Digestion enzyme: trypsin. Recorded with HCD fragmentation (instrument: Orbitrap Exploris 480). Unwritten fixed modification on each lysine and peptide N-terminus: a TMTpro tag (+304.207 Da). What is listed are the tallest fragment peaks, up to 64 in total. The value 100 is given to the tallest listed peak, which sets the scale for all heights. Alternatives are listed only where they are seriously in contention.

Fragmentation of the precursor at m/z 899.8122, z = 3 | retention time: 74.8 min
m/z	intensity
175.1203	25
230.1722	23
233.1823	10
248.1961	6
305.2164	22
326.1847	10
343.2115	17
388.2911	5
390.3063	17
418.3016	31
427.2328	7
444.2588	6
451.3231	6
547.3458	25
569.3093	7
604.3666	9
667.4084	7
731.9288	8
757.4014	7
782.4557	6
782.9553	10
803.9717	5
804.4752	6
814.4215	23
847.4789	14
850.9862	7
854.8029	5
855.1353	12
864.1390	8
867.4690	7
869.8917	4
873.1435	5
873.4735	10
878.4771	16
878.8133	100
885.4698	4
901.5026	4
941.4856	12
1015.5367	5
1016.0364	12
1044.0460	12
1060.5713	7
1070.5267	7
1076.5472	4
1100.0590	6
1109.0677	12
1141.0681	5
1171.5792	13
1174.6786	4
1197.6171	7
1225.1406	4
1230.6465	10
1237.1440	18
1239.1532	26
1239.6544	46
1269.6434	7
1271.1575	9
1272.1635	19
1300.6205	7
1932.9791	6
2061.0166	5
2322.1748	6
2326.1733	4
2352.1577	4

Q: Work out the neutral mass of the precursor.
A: From (m/z − 1.00728) × 3 we get 2696.415 Da.

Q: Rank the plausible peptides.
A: IEGPAEKETETM[+15.9949]NQATPAR
Posterior probability: 0.99

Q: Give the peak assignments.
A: [(175.1203, "y1"), (343.2115, "y3"), (444.2588, "y4"), (757.4014, "y7"), (418.3016, "b1"), (547.3458, "b2"), (604.3666, "b3"), (901.5026, "b6"), (667.4084, "b7++"), (731.9288, "b8++"), (782.4557, "b9++"), (326.1847, "y3-NH3"), (427.2328, "y4-NH3"), (941.4856, "y9-CH4SO"), (1070.5267, "y10-CH4SO"), (1171.5792, "y11-CH4SO"), (1300.6205, "y12-CH4SO"), (390.3063, "a1"), (878.4771, "precursor-CH4SO+++"), (305.2164, "whole tag"), (782.9553, "b9++ isotope")]

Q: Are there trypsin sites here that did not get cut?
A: 1 left uncut: after K7.

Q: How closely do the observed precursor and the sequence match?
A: Calculated m/z: 899.8052; error: +7.8 ppm.

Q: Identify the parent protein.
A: Isoform 2 of Calcium-dependent secretion activator 2 (Cadps2, Q8BYR5-2), residues 825 to 843 (shared; other genes: 4).